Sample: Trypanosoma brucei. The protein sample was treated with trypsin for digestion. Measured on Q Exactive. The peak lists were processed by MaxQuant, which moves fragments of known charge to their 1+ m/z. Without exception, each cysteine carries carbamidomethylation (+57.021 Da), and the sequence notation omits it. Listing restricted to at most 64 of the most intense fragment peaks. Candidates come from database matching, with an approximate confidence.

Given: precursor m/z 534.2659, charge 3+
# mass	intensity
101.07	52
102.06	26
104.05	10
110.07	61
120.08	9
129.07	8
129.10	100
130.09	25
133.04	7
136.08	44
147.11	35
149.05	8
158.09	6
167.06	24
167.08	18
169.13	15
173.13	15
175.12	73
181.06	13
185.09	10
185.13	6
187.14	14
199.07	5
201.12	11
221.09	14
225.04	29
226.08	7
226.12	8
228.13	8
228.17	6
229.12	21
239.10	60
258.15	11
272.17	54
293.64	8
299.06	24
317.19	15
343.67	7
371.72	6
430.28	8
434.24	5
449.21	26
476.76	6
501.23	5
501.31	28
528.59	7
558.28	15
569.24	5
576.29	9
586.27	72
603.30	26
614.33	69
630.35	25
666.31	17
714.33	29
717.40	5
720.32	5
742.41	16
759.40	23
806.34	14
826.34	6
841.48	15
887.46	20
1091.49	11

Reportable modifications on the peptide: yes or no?
No modifications to list.

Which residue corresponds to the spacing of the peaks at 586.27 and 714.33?
The residue mass of glutamine (Q) is 128.06, which matches the gap of 128.06.

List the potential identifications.
RYEHQQEEALAAR - 99%

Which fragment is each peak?
175.12: y1, 317.19: y3, 430.28: y4, 501.31: y5, 630.35: y6, 759.40: y7, 887.46: y8, 449.21: b3, 586.27: b4, 293.64: b4^2, 714.33: b5, 158.09: y1-NH3, 569.24: b4-NH3, 558.28: a4, 528.59: prec-NH3^3, 101.07: immonium Q, 102.06: immonium E, 110.07: immonium H, 136.08: immonium Y

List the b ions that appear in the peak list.
b3, b4 and b5.

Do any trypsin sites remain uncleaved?
The missed-cleavage count is 1, with no cut after R1.

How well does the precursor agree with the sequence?
The m/z calculates to 534.2657, so the error is +0.3 ppm.